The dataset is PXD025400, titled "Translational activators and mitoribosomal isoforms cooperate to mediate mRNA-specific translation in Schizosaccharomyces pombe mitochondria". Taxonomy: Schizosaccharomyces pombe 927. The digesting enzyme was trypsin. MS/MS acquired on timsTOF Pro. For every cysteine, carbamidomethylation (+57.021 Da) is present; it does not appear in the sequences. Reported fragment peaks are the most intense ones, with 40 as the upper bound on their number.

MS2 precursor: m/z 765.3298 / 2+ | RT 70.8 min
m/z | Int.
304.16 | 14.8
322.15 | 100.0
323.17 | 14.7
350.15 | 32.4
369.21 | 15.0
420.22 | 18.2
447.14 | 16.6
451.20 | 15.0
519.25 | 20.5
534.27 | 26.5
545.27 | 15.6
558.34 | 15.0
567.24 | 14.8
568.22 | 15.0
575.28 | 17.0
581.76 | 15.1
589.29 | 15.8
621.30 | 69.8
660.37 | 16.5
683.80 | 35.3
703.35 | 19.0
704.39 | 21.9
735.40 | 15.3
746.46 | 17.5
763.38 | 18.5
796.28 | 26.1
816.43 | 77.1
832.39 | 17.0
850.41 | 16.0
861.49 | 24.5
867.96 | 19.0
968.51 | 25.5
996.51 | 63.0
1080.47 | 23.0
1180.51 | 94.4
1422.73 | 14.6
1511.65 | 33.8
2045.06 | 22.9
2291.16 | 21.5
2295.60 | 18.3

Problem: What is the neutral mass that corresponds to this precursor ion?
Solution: Taking the proton mass 1.00728 off the m/z and then multiplying by 2 gives 1528.645 Da.

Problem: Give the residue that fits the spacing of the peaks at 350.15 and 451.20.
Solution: The gap equals 101.05 and corresponds to threonine (T), which has a residue mass of 101.05.

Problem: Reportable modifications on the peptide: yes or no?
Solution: No.

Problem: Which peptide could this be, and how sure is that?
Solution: YWTDDDISNWSK
Confidence: 99%

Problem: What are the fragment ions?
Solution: a2 322.15, b2 350.15, y3 420.22, internal TDDD 447.14, b3 451.20, y4 534.27, y10-18^2+ 581.76, y5 621.30, y11^2+ 683.80, b6 796.28, y7-17 832.39, y10 1180.51

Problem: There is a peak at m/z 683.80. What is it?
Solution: m/z 683.80 is labelled y11^2+, which refers to the last 11 residues (WTDDDISNWSK), charge 2+.

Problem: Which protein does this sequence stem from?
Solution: Dynamin-like GTPase msp1, mitochondrial (msp1, P87320), residues 606 to 617.